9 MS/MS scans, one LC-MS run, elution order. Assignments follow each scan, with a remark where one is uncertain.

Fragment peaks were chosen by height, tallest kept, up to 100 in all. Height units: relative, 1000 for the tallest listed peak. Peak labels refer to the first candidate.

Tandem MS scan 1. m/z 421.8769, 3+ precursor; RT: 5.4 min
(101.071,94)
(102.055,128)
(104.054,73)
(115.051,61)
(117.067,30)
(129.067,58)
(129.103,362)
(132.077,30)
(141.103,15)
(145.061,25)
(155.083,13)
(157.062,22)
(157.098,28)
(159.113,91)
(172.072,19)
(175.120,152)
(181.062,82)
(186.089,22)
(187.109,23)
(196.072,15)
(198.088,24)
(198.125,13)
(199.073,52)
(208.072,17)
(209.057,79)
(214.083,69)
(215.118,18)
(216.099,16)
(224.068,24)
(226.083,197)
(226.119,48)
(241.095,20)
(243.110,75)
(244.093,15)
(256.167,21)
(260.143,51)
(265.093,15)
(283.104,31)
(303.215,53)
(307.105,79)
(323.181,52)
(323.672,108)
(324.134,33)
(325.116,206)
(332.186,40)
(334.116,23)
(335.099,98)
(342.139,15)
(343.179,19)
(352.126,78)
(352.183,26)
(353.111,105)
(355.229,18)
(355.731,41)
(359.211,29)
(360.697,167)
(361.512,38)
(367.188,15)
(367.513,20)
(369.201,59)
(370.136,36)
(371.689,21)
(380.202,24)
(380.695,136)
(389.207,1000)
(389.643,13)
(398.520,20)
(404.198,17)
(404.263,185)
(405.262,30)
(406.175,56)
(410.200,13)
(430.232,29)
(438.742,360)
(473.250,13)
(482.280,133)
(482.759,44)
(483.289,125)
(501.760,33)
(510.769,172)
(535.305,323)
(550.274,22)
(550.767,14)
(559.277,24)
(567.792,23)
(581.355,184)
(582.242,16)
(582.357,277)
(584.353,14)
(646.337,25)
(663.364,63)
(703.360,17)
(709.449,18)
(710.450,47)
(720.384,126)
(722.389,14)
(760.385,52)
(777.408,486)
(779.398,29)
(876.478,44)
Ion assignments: imm Q = 101.071, a1 = 102.055, imm M = 104.054, GG internal = 115.051, GS-CO internal = 117.067, VG-CO internal = 129.103, GS internal = 145.061, VG internal = 157.098, SV-CO internal = 159.113, NG internal = 172.072, y1 = 175.120, GQ internal = 186.089, SV internal = 187.109, a2 = 216.099, b2-H2O = 226.083, GGQ internal = 243.110, b2 = 244.093, b3-H2O = 283.104, y2 = 303.215, y5-H2O^2 = 323.181, y5-NH3^2 = 323.672, y5^2 = 332.186, y6-NH3^2 = 352.183, y6^2 = 360.697, b4-H2O = 370.136, y7-H2O^2 = 380.202, y7-NH3^2 = 380.695, y7^2 = 389.207, y3 = 404.263, y8-NH3^2 = 430.232, y8^2 = 438.742, y9-H2O^2 = 473.250, y10-H2O^2 = 501.760, y10^2 = 510.769, y4 = 535.305, y11-NH3^2 = 559.277, y11^2 = 567.792, y5-NH3 = 646.337, y5 = 663.364, y6-NH3 = 703.360, y6 = 720.384, y7-NH3 = 760.385, y7 = 777.408, y8 = 876.478
Sequences that fit:
1. ENGSVGGQMTKR: 99%
Calculated monoisotopic mass: 1262.6037 Da
Mass error: +4.1 ppm
Bonds covered: 10 of 11
Probably co-isolated: MKVLGHR [z=2] - b2 = 260.143, b3 = 359.211, y3 = 369.201, y5 = 581.355, y6 = 709.449

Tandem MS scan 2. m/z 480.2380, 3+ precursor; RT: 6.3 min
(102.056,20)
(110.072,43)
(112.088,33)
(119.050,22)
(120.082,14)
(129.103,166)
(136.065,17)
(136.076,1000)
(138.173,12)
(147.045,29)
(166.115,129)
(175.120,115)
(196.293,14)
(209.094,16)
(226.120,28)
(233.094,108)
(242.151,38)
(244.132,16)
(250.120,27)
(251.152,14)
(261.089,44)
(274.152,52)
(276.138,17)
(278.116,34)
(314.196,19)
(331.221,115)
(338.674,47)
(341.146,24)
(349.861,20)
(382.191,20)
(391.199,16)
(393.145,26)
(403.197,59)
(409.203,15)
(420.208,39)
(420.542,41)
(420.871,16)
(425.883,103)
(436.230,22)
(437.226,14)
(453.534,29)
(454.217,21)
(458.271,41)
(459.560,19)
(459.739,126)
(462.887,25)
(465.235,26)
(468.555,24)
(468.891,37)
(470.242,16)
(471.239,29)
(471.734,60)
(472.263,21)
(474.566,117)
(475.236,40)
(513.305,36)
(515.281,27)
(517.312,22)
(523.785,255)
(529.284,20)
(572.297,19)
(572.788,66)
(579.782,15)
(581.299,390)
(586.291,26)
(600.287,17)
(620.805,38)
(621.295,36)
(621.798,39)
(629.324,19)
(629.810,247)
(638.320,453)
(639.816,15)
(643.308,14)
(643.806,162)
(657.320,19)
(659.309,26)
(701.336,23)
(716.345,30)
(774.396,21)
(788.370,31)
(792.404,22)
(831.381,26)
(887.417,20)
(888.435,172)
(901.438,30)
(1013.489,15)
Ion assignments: imm E = 102.056, imm R-NH3 = 112.088, imm Y = 136.076, y2^2 = 166.115, y1 = 175.120, DK internal = 244.132, a2 = 250.120, b2-NH3 = 261.089, y4^2 = 274.152, b2 = 278.116, y2-NH3 = 314.196, y2 = 331.221, y5^2 = 338.674, b3 = 393.145, y6^2 = 403.197, y10^3 = 425.883, y7^2 = 459.739, prec-NH3^3 = 474.566, y8^2 = 523.785, y4-H2O = 529.284, y9-H2O^2 = 572.297, y9-NH3^2 = 572.788, y9^2 = 581.299, y10-NH3^2 = 629.810, y10^2 = 638.320, y5-NH3 = 659.309, y7-NH3 = 901.438
Sequences that fit:
1. YNDKLEETDRR: 99%
Calculated monoisotopic mass: 1437.6848 Da
Mass error: +5.1 ppm
Bonds covered: 9 of 10

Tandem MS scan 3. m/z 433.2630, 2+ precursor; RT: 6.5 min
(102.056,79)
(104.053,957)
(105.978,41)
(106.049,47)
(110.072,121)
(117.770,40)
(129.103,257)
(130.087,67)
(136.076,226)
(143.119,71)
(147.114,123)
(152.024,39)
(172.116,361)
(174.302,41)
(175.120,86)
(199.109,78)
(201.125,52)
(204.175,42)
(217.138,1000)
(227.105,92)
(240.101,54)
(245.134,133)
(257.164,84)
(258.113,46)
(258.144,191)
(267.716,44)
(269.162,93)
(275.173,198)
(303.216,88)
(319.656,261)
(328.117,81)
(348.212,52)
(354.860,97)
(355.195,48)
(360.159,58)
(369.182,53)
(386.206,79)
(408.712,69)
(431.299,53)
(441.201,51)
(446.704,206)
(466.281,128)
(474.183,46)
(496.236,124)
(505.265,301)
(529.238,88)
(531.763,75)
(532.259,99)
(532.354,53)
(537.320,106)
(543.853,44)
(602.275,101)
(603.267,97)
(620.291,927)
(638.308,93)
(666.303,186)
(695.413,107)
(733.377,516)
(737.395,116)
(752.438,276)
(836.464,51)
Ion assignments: y1-H2O = 129.103, y1-NH3 = 130.087, imm Y = 136.076, a2 = 143.119, y1 = 147.114, y6^2 = 348.212, y4 = 431.299, y5 = 532.354, y6 = 695.413, y7 = 752.438
Sequences that fit:
1. LGYTGVKK: 90%
Calculated monoisotopic mass: 864.5069 Da
Mass error: +5.2 ppm
Bonds covered: 5 of 7

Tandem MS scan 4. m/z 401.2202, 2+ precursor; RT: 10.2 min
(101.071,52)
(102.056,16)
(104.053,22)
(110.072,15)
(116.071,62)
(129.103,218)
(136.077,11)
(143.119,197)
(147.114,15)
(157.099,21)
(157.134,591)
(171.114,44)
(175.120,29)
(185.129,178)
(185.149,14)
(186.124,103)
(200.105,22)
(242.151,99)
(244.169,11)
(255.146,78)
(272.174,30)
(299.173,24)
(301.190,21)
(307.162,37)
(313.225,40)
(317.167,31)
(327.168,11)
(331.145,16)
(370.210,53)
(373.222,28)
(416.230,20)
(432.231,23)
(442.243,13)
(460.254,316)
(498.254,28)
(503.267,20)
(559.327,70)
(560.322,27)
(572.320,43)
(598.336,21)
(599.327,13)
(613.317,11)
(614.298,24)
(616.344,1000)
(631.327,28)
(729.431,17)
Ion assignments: imm Q = 101.071, imm M = 104.053, y1 = 116.071, a2 = 143.119, b2 = 171.114, y2 = 244.169, b3 = 299.173, y3 = 301.190, b4 = 370.210, y4 = 432.231, y5 = 503.267, y6-NH3 = 614.298, y6 = 631.327
Sequences that fit:
1. GIQAMGKP: 90%
Calculated monoisotopic mass: 800.4215 Da
Mass error: +5.5 ppm
Bonds covered: 6 of 7
Probably co-isolated: ALGVSTPR [z=2] - y1 = 175.120, b2 = 185.129, b3 = 242.151, y2 = 272.174, y3 = 373.222, y4 = 460.254, y5 = 559.327, y6 = 616.344, y7 = 729.431

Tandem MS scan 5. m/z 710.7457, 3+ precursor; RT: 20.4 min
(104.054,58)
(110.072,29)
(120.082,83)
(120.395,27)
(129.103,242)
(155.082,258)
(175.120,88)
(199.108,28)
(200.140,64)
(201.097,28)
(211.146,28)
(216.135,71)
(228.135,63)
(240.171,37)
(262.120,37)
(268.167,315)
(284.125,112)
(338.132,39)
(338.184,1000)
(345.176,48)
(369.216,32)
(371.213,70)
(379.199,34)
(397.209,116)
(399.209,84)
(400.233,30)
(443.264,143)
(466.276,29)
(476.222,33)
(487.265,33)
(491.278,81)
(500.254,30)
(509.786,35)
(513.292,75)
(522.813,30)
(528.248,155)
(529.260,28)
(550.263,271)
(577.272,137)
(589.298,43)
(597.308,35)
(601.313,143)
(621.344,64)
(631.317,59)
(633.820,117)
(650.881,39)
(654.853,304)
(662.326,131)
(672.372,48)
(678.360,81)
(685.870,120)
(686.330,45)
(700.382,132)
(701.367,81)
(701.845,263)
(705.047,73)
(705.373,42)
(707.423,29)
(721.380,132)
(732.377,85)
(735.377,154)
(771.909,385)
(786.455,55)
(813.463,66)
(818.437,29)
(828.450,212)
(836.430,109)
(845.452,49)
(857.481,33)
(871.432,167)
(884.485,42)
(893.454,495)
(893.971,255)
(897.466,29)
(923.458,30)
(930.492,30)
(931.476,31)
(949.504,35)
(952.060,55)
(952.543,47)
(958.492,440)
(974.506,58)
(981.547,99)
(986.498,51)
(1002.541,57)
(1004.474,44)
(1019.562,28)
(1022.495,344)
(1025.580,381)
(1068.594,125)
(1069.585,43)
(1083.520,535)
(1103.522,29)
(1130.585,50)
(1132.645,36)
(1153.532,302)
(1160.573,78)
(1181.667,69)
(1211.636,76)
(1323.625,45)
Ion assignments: imm H = 110.072, y1 = 175.120, a2 = 200.140, b2 = 228.135, y4 = 400.233, b8-H2O^2 = 466.276, y5 = 487.265, y10^2 = 491.278, b9-H2O^2 = 522.813, y6 = 601.313, b12-NH3^2 = 650.881, y7 = 700.382, b13-NH3^2 = 707.423, y8 = 813.463, b7-H2O = 818.437, b16-NH3^2 = 857.481, y9 = 884.485, y18^2 = 952.060, y10 = 981.547, y11 = 1068.594, b10-NH3 = 1132.645, y12 = 1181.667
Sequences that fit:
1. QVLTEKHLISPALVNSPAGR: 90%
Calculated monoisotopic mass: 2129.1957 Da
Mass error: +9.2 ppm
Bonds covered: 11 of 19
Probably co-isolated: FNGEELTGMPAQK [z=2] - b2 = 262.120, y4 = 443.264, y7 = 732.377, y9 = 974.506, y11 = 1160.573

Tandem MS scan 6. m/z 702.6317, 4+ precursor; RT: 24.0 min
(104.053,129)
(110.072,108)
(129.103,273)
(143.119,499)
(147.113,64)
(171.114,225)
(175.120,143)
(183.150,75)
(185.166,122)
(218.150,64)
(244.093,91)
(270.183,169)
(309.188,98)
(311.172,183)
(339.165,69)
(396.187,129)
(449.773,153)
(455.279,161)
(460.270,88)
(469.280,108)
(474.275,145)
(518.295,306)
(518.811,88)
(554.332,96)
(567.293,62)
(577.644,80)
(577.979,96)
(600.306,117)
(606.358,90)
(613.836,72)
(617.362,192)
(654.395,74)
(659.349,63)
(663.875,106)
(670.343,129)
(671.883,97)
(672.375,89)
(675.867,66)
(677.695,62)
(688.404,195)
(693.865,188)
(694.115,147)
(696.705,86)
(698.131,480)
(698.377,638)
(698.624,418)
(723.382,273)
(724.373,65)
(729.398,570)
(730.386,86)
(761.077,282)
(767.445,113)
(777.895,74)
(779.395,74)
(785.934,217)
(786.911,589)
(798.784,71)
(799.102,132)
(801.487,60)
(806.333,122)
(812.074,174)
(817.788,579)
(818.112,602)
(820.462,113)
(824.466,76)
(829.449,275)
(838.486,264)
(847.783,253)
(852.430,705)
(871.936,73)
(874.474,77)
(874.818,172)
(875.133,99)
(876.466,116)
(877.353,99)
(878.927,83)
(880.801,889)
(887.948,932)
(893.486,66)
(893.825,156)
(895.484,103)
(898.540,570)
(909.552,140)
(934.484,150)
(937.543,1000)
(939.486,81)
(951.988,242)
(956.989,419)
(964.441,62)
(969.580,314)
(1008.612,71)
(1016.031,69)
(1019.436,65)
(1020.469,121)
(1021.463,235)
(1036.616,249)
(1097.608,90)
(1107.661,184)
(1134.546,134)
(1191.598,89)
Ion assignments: imm M = 104.053, imm H = 110.072, y1 = 175.120, b3 = 244.093, b4-H2O = 339.165, b5-H2O = 396.187, b11-NH3^2 = 567.293, y11^2 = 671.883, b13^2 = 675.867, y17^3 = 677.695, prec-H2O^4 = 698.131, prec-NH3^4 = 698.377, prec-NH3^4+i = 698.624, y18^3 = 723.382, b14-H2O^2 = 724.373, y12^2 = 729.398, y19^3 = 761.077, y13^2 = 785.934, y20^3 = 798.784, y21^3 = 817.788, y14^2 = 829.449, y23^3 = 874.474, y24^3 = 893.486, y24^3+i = 893.825, y16^2 = 951.988, y17^2 = 1016.031
Sequences that fit:
1. EGGIGIIHKNMSIDEQALEVDRVKR: 99%
Calculated monoisotopic mass: 2806.4760 Da
Mass error: +7.7 ppm
Bonds covered: 14 of 24
Probably co-isolated: GIVVREPSVVAMDMDNKAPLAVGDKAK [z=4] - y1 = 147.113, b2 = 171.114, y2 = 218.150, b3 = 270.183, y5 = 518.295, y6 = 617.362, b6 = 654.395, y7 = 688.404, y8 = 801.487, b8 = 838.486, y9 = 898.540, y10 = 969.580, b10 = 1036.616, b11 = 1107.661

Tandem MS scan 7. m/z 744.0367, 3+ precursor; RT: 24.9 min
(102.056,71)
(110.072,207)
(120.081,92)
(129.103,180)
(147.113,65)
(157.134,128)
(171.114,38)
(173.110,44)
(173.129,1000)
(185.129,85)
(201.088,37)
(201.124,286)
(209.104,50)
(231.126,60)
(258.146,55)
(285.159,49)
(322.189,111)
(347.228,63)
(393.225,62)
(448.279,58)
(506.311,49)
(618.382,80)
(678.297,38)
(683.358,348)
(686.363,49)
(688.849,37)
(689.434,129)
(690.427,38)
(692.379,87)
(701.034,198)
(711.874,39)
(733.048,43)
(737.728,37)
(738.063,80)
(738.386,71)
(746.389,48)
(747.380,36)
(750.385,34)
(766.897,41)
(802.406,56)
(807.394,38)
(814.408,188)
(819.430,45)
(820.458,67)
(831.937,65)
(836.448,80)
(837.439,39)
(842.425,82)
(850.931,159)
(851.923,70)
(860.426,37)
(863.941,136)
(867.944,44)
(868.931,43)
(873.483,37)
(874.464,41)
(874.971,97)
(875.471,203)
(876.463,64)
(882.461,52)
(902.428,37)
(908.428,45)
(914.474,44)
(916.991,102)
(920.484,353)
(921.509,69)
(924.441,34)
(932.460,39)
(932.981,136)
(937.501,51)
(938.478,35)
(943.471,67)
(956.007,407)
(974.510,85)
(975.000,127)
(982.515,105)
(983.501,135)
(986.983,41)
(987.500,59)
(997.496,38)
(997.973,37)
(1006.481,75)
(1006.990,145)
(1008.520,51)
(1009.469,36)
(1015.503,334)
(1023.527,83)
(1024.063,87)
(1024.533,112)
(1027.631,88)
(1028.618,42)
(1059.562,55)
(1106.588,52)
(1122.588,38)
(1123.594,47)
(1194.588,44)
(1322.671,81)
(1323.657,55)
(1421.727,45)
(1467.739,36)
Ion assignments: imm H = 110.072, y1-H2O = 129.103, y1 = 147.113, a2 = 173.129, b2 = 201.124, b3 = 258.146, VNA internal = 285.159, y3 = 347.228, y4 = 448.279, y6 = 618.382, y15^2 = 802.406, y8 = 820.458, y16-NH3^2 = 842.425, y16^2 = 850.931, y9 = 921.509, y18^2 = 943.471, y20-CH4SO^2 = 983.501, y19^2 = 986.983, y20-H2O^2 = 1006.481, y20-NH3^2 = 1006.990, y20^2 = 1015.503, y11 = 1106.588
Sequences that fit:
1. SLGSANPHNM(ox)VNATMAGLTSLK: 60%
2. SLGSANPHNMVNATM(ox)AGLTSLK: 30%

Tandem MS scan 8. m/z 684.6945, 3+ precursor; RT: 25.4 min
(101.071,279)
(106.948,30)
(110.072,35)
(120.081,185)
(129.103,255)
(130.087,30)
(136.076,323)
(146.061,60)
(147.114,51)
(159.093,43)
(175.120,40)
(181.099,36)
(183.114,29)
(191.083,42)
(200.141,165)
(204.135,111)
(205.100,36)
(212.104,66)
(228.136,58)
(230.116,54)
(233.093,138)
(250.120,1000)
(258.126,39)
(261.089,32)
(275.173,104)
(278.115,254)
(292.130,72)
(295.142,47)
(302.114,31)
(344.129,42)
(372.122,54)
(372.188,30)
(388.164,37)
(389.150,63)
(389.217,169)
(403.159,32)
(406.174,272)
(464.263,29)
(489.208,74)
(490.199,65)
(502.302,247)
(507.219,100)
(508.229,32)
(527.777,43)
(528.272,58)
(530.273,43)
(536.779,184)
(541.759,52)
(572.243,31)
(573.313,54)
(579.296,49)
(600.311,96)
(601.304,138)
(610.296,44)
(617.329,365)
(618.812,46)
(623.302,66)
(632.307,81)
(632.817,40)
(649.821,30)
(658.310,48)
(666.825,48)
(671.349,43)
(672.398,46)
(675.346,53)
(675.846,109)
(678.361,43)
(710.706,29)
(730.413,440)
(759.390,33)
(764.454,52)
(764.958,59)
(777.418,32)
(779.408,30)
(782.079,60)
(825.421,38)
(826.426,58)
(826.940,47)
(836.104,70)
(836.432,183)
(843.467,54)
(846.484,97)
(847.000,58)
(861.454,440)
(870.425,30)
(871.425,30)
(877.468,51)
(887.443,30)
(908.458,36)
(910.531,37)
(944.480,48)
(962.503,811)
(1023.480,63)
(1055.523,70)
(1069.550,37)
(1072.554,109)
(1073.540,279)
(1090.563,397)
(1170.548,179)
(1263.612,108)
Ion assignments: imm Q = 101.071, imm W = 159.093, y1 = 175.120, y11^2 = 528.272, y6 = 600.311, y13^2 = 649.821, y7 = 671.349, b16^2 = 826.426, y16^2 = 877.468
Sequences that fit:
1. GQIIWRNEDGVLAGAAEPR: 60%
Probably co-isolated: NYQTMLDLNAGK [z=2] - y1 = 147.114, y2 = 204.135, y3 = 275.173, b2 = 278.115, y4 = 389.217, b3 = 406.174, y5 = 502.302, b4 = 507.219, y6 = 617.329, y7 = 730.413, y8 = 861.454, y9 = 962.503, y10 = 1090.563

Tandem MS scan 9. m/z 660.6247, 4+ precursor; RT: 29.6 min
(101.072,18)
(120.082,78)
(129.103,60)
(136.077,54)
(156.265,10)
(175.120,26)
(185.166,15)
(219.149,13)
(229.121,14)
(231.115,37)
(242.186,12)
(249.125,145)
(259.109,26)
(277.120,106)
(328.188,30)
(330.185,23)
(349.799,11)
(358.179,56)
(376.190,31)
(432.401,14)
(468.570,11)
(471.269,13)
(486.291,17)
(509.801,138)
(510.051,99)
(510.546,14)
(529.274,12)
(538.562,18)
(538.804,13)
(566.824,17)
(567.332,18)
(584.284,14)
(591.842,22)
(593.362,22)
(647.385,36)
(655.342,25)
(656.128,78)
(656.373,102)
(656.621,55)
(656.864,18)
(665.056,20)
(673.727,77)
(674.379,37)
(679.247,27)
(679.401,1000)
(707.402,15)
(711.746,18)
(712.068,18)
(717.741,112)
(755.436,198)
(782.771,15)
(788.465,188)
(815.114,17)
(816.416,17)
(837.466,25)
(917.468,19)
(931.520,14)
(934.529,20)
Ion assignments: imm Q = 101.072, imm F = 120.082, y1 = 175.120, LD internal = 229.121, a2 = 249.125, b2-H2O = 259.109, b2 = 277.120, VLD internal = 328.188, b3-H2O = 358.179, b3 = 376.190, b4-H2O = 471.269, y8^2 = 486.291, y10^2 = 593.362, prec-H2O^4 = 656.128, prec-NH3^4 = 656.373, prec-NH3^4+i = 656.621, y18^3 = 679.401, y12^2 = 707.402, y19^3 = 717.741, y20^3 = 755.436, y21^3 = 788.465, y22^3 = 837.466
Sequences that fit:
1. EFVLDPGSRKPVETLANLTQLRR: 90%
Calculated monoisotopic mass: 2638.4555 Da
Mass error: +5.4 ppm
Bonds covered: 9 of 22

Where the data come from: The analysed material came from Acididesulfobacillus acetoxydans. Digested with trypsin. These are HCD spectra acquired on Orbitrap Exploris 480.